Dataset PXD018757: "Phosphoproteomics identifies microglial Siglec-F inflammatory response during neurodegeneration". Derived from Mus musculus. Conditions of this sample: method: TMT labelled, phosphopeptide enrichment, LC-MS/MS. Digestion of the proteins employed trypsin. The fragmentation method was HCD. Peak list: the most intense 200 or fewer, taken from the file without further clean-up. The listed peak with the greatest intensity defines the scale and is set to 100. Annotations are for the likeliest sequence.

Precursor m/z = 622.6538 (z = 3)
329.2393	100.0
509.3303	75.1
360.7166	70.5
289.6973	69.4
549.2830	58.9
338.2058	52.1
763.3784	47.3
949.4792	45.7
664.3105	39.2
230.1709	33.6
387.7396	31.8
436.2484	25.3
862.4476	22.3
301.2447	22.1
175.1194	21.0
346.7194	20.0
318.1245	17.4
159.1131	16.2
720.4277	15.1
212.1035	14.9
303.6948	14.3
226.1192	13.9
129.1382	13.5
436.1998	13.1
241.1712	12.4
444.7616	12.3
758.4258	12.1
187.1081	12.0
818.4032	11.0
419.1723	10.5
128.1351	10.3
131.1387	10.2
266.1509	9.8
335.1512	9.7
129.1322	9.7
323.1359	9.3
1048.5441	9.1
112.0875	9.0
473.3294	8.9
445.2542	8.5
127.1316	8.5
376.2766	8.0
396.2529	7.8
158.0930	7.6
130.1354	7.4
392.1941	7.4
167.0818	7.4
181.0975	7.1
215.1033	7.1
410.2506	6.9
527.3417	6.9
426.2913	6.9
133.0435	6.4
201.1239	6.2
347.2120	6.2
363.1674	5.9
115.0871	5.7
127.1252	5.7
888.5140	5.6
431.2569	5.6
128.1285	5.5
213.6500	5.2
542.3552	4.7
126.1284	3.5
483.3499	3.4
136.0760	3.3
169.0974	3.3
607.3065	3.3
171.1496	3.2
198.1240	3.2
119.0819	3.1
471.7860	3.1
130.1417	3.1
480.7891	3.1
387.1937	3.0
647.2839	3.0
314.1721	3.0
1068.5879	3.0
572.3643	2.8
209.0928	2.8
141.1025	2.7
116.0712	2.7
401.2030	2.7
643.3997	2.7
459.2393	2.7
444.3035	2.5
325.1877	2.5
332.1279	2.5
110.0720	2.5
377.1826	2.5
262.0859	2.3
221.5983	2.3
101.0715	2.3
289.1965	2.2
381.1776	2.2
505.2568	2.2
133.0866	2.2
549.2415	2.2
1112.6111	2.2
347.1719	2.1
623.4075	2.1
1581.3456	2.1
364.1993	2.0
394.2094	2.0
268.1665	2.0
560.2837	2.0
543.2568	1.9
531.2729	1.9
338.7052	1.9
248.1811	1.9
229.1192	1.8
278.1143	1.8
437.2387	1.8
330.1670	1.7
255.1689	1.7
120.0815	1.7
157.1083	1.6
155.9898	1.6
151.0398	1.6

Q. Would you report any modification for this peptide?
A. Yes; a TMT 6/10/11-plex tag on the N-terminus, phosphorylation on T3 and carbamidomethylation on C13.

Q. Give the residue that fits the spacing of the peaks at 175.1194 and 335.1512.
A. The residue mass of cysteine (C) with carbamidomethylation is 160.0306, which matches the gap of 160.0318.

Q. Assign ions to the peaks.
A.
* 175.1194 = y1 +R
* 335.1512 = y2 +C(+57.02)
* 436.1998 = y3 +T
* 549.2830 = y4 +L
* 664.3105 = y5 +D
* 763.3784 = y6 +V
* 862.4476 = y7 +V
* 949.4792 = y8 +S
* 1048.5441 = y9 +V
* 329.2393 = b1 +(+229.16)-V
* 426.2913 = b2 +P
* 607.3065 = b3 +T(+79.97)
* 818.4032 = b5 +PN
* 157.1083 = y1-H2O
* 158.0930 = y1-NH3
* 318.1245 = y2-NH3
* 419.1723 = y3-NH3
* 531.2729 = y4-H2O
* 647.2839 = y5-NH3
* 509.3303 = b3-H3PO4
* 720.4277 = b5-H3PO4
* 301.2447 = a1
* 159.1131 = int(VS-CO)
* 169.0974 = int(VS-H2O)
* 187.1081 = int(VS)
* 201.1239 = int(DL-CO)
* 212.1035 = int(PN)
* 215.1033 = int(VD)
* 229.1192 = int(DL)
* 262.0859 = int(TC(+57.02))
* 314.1721 = int(VVD)
* 330.1670 = int(DLT)
* 401.2030 = int(SVVD)
* 112.0875 = immonium R-NH3
* 133.0435 = immonium C(cam)
* 230.1709 = tag ion
* 126.1284 = reporter ion
* 127.1252 = reporter ion
* 127.1316 = reporter ion
* 128.1285 = reporter ion
* 128.1351 = reporter ion
* 129.1322 = reporter ion
* 129.1382 = reporter ion
* 130.1354 = reporter ion
* 130.1417 = reporter ion
* 131.1387 = reporter ion

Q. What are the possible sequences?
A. (+229.16)-VPT(+79.97)PNVSVVDLTC(+57.02)R (prob. 99%)

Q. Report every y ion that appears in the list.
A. y1, y2, y3, y4, y5, y6, y7, y8 and y9.